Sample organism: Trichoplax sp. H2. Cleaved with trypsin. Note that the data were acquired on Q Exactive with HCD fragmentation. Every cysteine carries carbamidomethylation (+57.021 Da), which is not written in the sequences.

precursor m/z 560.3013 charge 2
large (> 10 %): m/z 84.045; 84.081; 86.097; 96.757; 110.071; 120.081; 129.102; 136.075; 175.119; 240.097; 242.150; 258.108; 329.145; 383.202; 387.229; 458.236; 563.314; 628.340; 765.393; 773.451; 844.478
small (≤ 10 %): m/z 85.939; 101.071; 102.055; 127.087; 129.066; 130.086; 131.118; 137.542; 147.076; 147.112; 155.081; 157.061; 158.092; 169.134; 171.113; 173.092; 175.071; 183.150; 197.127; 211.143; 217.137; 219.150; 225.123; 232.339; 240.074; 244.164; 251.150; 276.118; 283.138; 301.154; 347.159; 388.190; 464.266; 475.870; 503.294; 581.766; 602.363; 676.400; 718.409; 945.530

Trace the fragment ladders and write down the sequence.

The precursor at m/z 560.3013 with charge 2+ has a neutral mass of 1118.588 Da.

In the y series, reading runs from the C-terminus and begins at water plus a proton (19.018):
y1 175.119: +156.101 = R
y(n) 563.314: +388.195 = an open gap
y(n) 676.400: +113.086 = L/I
y(n) 773.451: +97.051 = P
y(n) 844.478: +71.027 = A
y(n) 945.530: +101.052 = T
MH+ exceeds the last y ion by 174.07, corresponding to a mass that would fit S + S

The b ladder begins at 1.007 (a proton) and is read from the N-terminus:
b2 175.071: +174.064 = a mass that would fit S + S
b3 276.118: +101.047 = T
b4 347.159: +71.041 = A

So far the sequence reads <gap 174.064>TAPL<gap 388.195>R, with masses in place of the unread parts. Read L as L or I.

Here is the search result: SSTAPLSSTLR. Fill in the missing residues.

Gap 174.064 -> SS (174.064)
Gap 388.195 -> SSTL (388.196)
The whole peptide comes to 1118.593 Da, against 1118.588 measured.

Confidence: 0.99
Peak identities: 86.097: imm L/I, 147.076: a2, 155.081: int. TA-H2O, 157.061: b2-H2O, 158.092: y1-NH3, 173.092: int. TA, 175.071: b2, 175.119: y1, 183.150: int. PL-CO, 211.143: int. PL, 258.108: b3-H2O, 276.118: b3, 329.145: b4-H2O, 347.159: b4, 387.229: y7^2+, 464.266: y9-H2O^2+, 563.314: y5, 676.400: y6, 773.451: y7, 844.478: y8, 945.530: y9